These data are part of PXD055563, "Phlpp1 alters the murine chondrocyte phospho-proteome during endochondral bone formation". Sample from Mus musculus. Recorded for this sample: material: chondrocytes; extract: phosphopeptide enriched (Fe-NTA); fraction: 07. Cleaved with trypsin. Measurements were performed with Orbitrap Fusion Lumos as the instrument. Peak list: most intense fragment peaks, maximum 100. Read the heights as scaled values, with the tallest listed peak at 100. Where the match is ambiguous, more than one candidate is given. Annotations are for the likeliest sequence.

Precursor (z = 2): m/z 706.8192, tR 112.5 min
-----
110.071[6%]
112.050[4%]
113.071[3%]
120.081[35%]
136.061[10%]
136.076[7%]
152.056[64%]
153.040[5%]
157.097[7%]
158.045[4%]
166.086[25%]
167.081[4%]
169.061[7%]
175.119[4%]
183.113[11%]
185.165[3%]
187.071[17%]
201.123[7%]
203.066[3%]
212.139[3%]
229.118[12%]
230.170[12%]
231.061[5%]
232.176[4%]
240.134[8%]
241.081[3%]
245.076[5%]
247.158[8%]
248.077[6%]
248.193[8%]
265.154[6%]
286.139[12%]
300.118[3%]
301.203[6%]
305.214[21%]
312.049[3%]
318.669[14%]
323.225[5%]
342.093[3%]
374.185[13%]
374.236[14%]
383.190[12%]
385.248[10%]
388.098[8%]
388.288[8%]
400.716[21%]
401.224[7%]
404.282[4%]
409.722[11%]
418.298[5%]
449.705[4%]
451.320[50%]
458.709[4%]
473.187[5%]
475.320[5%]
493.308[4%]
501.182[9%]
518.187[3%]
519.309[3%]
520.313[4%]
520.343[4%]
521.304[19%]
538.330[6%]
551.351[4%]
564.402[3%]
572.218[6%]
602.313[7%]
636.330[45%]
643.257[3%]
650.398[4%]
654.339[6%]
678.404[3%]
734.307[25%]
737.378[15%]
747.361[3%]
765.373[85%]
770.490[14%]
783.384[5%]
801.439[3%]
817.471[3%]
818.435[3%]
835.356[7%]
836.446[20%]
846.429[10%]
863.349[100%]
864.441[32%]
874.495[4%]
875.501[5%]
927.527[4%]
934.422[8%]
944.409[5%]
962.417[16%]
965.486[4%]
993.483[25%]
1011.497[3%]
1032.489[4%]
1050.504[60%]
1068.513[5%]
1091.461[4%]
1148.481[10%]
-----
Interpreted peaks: 166.086 [y1 +F], 265.154 [y2 +V], 734.307 [b3 +[+304.2071]-S[+79.9663]FD], 863.349 [b4 +E], 962.417 [b5 +V], 1091.461 [b6 +E], 1148.481 [b7 +G], 521.304 [b2-H3PO4], 636.330 [b3-H3PO4], 765.373 [b4-H3PO4], 864.441 [b5-H3PO4], 944.409 [b5-H2O], 993.483 [b6-H3PO4], 1050.504 [b7-H3PO4], 835.356 [a4], 934.422 [a5], 157.097 [internal GV], 169.061 [internal EG-H2O], 187.071 [internal EG], 201.123 [internal EV-CO], 229.118 [internal EV], 245.076 [internal DE], 286.139 [internal VEG], 473.187 [internal DEVE], 120.081 [F immonium], 305.214 [cleaved tag]
Possible sequences:
1) [+304.2071]-S[+79.9663]FDEVEGVF - 0.99
PTMs: a TMTpro tag on the N-terminus and phosphorylation on S1 | Formula: C55[13C]7H91N10[15N]2O23P | Backbone bonds with an ion: 6 of 8 | Protein match: GRB10-interacting GYF protein 2 (Gigyf2, Q6Y7W8) | Residues the ladder does not order: S1-D3